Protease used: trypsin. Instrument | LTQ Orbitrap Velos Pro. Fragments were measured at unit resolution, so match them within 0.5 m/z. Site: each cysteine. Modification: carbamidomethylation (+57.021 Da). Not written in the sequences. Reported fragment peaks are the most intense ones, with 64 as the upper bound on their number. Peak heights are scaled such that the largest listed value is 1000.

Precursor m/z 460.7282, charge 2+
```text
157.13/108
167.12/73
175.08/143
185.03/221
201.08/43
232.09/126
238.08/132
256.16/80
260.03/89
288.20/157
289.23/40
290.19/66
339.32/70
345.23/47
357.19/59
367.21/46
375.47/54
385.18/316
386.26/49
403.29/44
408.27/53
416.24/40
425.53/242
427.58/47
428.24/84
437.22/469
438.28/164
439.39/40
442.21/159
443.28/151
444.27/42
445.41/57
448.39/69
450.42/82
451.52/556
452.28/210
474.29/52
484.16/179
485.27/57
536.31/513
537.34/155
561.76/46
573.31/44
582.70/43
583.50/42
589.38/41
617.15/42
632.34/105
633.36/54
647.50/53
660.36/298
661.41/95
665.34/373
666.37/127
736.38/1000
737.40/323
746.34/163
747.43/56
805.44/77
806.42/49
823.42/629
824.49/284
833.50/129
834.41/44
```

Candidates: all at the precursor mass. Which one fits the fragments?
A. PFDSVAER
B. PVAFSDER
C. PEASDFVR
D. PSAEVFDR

Best fit: D

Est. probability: 99%
Peak assignments: 736.38: y(6), 823.42: y(7), 451.52: parent-H2O++, 536.31: y(4), 437.22: y(3), 665.34: y(5), 737.40: y(6) isotope, 385.18: b(4), 824.49: y(7) isotope, 185.03: b(2), 484.16: b(5), 438.28: y(3) isotope, 746.34: b(7), 537.34: y(4) isotope, 175.08: y(1), 238.08: b(3)-H2O, 666.37: y(5) isotope, 157.13: a(2) or y(1)-H2O, 256.16: b(3), 805.44: y(7)-H2O, 167.12: b(2)-H2O, 290.19: y(2), 357.19: a(4), 485.27: b(5) isotope, 747.43: b(7) isotope, 386.26: b(4) isotope, 367.21: b(4)-H2O